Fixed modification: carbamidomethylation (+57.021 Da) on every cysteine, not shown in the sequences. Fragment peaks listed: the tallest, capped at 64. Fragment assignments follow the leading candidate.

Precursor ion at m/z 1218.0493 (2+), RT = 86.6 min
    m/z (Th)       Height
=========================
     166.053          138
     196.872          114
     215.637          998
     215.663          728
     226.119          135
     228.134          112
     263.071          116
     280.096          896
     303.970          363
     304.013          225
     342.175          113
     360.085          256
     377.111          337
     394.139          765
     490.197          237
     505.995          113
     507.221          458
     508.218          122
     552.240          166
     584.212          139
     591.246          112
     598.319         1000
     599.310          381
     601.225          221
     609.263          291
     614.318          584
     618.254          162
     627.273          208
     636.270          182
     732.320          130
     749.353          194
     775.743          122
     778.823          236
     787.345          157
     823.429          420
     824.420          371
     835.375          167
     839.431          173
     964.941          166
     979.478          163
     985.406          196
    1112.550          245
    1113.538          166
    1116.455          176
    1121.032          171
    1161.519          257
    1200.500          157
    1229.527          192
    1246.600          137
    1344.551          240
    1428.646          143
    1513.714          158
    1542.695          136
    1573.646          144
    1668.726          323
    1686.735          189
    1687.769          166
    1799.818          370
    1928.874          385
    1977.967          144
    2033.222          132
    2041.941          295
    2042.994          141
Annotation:
166.053 y1
228.134 internal-NL
263.071 y2-NH3
280.096 y2
342.175 internal-LNN
377.111 y3-NH3
394.139 y3
490.197 y4-NH3
507.221 y4
618.254 y5-H2O
636.270 y5
732.320 y6-NH3
749.353 y6
778.823 b13-NH3++
787.345 b13++
835.375 b14-NH3++
964.941 b16++
985.406 b8
1116.455 b9
1229.527 b10
1344.551 b11
1573.646 b13
1668.726 b14-H2O
1686.735 b14
1799.818 b15
1928.874 b16
1977.967 b17-CH4SO
2041.941 b17
Putative peptide: EENLSM[+15.9949]HQMLDQTLLELNNM[+15.9949] (fairly high)
Elemental formula: C99H163N27O38S3 | Precursor mass error: +1.1 ppm | Matched intensity: 43% | Cleavages seen: 11 of 19 | From protein: Tropomyosin alpha-4 chain (TPM1, A0A3Q1N0N4) | Protein positions: 438-457 | Organism: Bos taurus | Observed mass: 2434.084 Da | Residues the ladder does not order: E1-Q8, Q12-T13

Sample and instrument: The sample was taken from Bos taurus. Recorded for this sample: material: testes parenchyma. Proteins were subjected to digestion with trypsin. The fragmentation method was HCD, and the measurements were made on Q Exactive.